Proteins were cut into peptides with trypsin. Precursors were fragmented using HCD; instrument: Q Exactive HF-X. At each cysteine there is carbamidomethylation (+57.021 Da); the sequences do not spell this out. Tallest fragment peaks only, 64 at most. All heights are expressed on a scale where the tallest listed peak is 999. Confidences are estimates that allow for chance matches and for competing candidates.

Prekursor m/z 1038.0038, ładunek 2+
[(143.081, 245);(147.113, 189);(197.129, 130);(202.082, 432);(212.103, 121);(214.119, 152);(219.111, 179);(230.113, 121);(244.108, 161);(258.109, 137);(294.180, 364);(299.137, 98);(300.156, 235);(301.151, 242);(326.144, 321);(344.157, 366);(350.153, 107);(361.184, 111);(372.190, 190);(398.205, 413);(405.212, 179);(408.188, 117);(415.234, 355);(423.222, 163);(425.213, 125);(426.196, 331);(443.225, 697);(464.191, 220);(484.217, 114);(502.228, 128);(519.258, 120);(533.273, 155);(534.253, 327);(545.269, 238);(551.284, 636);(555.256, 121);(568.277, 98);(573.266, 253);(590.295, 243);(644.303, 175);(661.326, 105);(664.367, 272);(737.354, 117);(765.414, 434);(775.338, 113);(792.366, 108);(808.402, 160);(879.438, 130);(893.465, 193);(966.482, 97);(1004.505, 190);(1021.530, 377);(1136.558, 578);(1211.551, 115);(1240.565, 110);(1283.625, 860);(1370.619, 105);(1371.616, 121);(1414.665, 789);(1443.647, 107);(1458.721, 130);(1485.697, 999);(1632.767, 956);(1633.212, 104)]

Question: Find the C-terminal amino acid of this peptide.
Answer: K (lysine).

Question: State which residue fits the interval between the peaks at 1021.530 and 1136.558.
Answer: The spacing of 115.028 matches aspartate (D), whose residue mass is 115.027.

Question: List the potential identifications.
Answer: AASNVFAMFDQQTIQEFK
Match probability: 99%

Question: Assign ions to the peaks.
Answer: 143.081 b2, 147.113 y1, 202.082 int(SN), 212.103 b3-H2O, 214.119 int(NV), 219.111 int(FA), 230.113 b3, 258.109 int(QE), 294.180 y2, 301.151 int(SNV), 326.144 b4-H2O, 344.157 b4, 350.153 int(FAM), 361.184 int(NVF), 372.190 int(ASNV), 405.212 y3-H2O, 423.222 y3, 425.213 b5-H2O, 426.196 b5-NH3, 443.225 b5, 533.273 y4-H2O, 534.253 y4-NH3, 551.284 y4, 573.266 b6-NH3, 590.295 b6, 644.303 b7-NH3, 661.326 b7, 664.367 y5, 765.414 y6, 775.338 b8-NH3, 792.366 b8, 893.465 y7, 1004.505 y8-NH3, 1021.530 y8, 1136.558 y9, 1283.625 y10, 1414.665 y11, 1485.697 y12, 1632.767 y13

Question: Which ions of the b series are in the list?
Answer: b2, b3, b4, b5, b6, b7 and b8.

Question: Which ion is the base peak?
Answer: m/z 1485.697: y12, the last 12 residues (AMFDQQTIQEFK), charge 1+.